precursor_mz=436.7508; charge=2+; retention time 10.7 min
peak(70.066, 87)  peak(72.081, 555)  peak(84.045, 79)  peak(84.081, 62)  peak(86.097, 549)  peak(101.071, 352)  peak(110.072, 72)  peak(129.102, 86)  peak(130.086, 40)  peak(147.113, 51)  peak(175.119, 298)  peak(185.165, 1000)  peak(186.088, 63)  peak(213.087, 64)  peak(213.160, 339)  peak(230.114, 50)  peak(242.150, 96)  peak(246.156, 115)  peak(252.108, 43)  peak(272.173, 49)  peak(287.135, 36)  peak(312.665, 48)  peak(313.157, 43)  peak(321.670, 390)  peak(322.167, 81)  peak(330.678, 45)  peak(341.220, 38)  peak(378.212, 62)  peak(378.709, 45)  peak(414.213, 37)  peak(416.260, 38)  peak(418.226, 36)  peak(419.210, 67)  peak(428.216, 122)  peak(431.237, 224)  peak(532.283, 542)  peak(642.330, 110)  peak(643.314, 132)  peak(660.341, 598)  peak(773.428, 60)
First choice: VLQTGQAR 99%
Modified residues: none | Chemical formula: C36H65N13O12 | Calculated mass: 871.4876 Da | Precursor error: -0.6 ppm | Share of listed intensity explained: 85% | Backbone bonds with an ion: 6 of 7 | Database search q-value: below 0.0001 | Source protein: Cation-independent mannose-6-phosphate receptor (IGF2R, P08169) | Species: Bos taurus | Precursor neutral mass: 871.487 Da | Stretches of unproven order: G5-Q6
Fragment assignments: 72.081 -> imm. V, 84.045 -> imm. Q-NH3, 86.097 -> imm. L/I, 101.071 -> imm. Q, 175.119 -> y1, 185.165 -> a2, 186.088 -> int(GQ), 213.160 -> b2, 230.114 -> int(QT), 242.150 -> int(LQ), 246.156 -> y2, 287.135 -> int(QTG), 321.670 -> y6-H2O²⁺, 330.678 -> y6²⁺, 341.220 -> b3, 378.212 -> y7-H2O²⁺, 414.213 -> y4-NH3, 431.237 -> y4, 532.283 -> y5, 642.330 -> y6-H2O, 643.314 -> y6-NH3, 660.341 -> y6, 773.428 -> y7

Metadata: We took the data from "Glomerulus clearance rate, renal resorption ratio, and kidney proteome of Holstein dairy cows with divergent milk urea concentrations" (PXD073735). Sample species: Bos taurus. The protein sample was treated with trypsin for digestion. Acquired on Q Exactive HF.